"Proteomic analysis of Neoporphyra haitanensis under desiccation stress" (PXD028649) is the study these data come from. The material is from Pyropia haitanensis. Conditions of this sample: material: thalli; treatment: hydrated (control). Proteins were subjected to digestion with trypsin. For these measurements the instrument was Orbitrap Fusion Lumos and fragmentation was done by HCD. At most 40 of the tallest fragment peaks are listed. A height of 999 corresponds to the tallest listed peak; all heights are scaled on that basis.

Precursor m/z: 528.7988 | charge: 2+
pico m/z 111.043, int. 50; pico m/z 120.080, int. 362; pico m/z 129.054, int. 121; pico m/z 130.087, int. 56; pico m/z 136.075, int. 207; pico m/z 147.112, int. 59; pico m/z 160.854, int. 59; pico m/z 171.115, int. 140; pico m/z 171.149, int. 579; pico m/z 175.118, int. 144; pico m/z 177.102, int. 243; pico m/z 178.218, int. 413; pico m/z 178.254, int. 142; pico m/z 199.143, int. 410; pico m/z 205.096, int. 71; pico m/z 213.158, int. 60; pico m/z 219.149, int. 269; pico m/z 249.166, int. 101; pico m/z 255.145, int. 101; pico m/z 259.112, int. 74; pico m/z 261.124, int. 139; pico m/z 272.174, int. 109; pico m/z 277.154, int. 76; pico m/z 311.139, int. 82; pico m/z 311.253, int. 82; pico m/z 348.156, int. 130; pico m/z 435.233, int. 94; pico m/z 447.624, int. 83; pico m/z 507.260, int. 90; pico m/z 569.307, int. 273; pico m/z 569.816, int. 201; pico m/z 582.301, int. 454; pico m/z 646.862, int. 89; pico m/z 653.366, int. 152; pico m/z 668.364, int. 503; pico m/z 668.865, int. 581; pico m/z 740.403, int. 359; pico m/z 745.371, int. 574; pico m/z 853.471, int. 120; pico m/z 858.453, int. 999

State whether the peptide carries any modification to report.
No, nothing to report.

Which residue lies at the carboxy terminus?
Residue: arginine (R).

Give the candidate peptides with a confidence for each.
VVLYFYPR
Est. probability: 99%
Also possible: none

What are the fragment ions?
Imm-F = 120.080 | Imm-Y = 136.075 | a2 = 171.149 | y1 = 175.118 | b2 = 199.143 | int. VL = 213.158 | y2-17 = 255.145 | int. YP = 261.124 | y2 = 272.174 | int. LY = 277.154 | int. YF = 311.139 | y3 = 435.233 | y4 = 582.301 | y5 = 745.371 | y6 = 858.453

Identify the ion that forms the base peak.
m/z 858.453 is identified as y6, representing the last 6 residues (LYFYPR), charge 1+.

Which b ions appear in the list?
b2.

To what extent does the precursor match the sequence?
The m/z should be 528.7975 in theory, so the error is +2.5 ppm.

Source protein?
Uncharacterized protein (I4F81_006229, A0ACC3C100, Pyropia yezoensis), residues 156 to 163; it is shared, with other genes numbering 1.